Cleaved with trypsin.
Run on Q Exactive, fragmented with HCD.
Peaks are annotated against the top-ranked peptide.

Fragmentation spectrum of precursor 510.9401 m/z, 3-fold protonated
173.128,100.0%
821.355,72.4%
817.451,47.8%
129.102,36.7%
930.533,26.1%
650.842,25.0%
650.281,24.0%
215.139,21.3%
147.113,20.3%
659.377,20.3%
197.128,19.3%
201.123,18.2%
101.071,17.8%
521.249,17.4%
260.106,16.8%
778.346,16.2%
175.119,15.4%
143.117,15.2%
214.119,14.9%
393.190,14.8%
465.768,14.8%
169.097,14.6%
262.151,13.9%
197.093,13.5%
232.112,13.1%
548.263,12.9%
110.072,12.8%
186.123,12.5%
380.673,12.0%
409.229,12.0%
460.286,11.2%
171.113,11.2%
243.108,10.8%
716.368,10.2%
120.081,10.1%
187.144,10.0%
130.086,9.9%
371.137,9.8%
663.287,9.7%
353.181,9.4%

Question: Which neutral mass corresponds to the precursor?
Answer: M = (m/z − 1.00728) × 3 = 1529.798 Da.

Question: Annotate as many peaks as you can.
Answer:
y1 +K	147.113
y4 +ANK	460.286
y6 +AQ	659.377
y8 +GT	817.451
y8^2	409.229
y9 +I	930.533
y9^2	465.768
y13^2	716.368
b2 +VN	214.119
y1-18	129.102
y1-17	130.086
y12-17^2	650.842
b2-17	197.093
a2	186.123
imm Q	101.071

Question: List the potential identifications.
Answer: VNQC(cam)VIGTAQANKK
Reliability: high

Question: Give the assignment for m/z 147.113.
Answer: The ion y1 accounts for m/z 147.113: the last residue (K), charge 1+.